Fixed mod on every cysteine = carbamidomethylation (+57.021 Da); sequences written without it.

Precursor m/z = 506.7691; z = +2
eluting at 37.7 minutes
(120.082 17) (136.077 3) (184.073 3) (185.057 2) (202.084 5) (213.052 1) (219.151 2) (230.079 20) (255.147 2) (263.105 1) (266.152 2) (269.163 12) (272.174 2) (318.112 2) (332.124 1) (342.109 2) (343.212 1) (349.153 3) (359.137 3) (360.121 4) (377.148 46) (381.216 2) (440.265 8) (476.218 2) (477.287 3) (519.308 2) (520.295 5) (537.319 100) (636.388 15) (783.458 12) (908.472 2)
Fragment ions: 272.17 is y2, 343.21 is y3, 440.27 is y4, 537.32 is y5, 269.16 is y5 2+, 636.39 is y6, 783.46 is y7, 230.08 is b2, 377.15 is b3, 476.22 is b4, 255.15 is y2-NH3, 520.30 is y5-NH3, 213.05 is b2-NH3, 359.14 is b3-H2O, 360.12 is b3-NH3, 202.08 is a2, 349.15 is a3, 263.11 is internal DF, 266.15 is internal PPA, 120.08 is Imm-F
Best match: NDFVPPAPR (confidence 0.99)
PTMs: none
Elemental formula: C46H69N13O13
Precursor error: +9.7 ppm
Matched intensity: 92%
Source protein: Reticulon-4 (RTN4, Q9NQC3)
Location: 83-91
Taxon: Homo sapiens
Neutral mass: 1011.524 Da

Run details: Taxonomy: Homo sapiens. Fragmentation was done with HCD.